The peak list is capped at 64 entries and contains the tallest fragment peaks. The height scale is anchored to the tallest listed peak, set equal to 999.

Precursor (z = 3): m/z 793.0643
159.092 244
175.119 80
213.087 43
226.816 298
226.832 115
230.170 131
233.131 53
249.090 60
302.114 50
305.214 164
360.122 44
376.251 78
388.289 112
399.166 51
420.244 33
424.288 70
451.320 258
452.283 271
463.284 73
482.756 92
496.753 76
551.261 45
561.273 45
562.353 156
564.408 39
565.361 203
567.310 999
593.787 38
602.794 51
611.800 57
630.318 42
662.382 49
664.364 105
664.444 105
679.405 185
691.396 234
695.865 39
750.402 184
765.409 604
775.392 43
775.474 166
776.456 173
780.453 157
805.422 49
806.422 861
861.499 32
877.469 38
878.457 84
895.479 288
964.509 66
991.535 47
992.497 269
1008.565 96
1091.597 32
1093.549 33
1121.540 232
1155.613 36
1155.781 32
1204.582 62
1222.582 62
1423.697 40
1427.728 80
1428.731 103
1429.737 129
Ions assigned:
  451.320 y1 +K[+304.2071]
  565.361 y2 +N
  679.405 y3 +N
  780.453 y4 +T
  895.479 y5 +D
  1008.565 y6 +I
  1155.613 y7 +M[+15.9949]
  376.251 b1 +[+304.2071]-A
  463.284 b2 +S
  562.353 b3 +V
  691.396 b4 +E
  806.422 b5 +D
  992.497 b6 +W
  1121.540 b7 +E
  1222.582 b8 +T
  662.382 y3-17
  877.469 y5-18
  878.457 y5-17
  991.535 y6-17
  1091.597 y7-64
  1204.582 b8-18
  964.509 a6
  1093.549 a7
  249.090 int TM[+15.9949]
  302.114 int DW
  159.092 imm. W
  305.214 intact tag
Suggested sequence: [+304.2071]-ASVEDWETM[+15.9949]IDTNNK[+304.2071] (confidence 0.99)
Formula: C89[13C]14H163N21[15N]4O36S; Intensity explained: 47%; Backbone bonds with an ion: 14 of 14; Stretches of unproven order: none

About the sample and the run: Digest: trypsin. Source instrument: Orbitrap Fusion Lumos.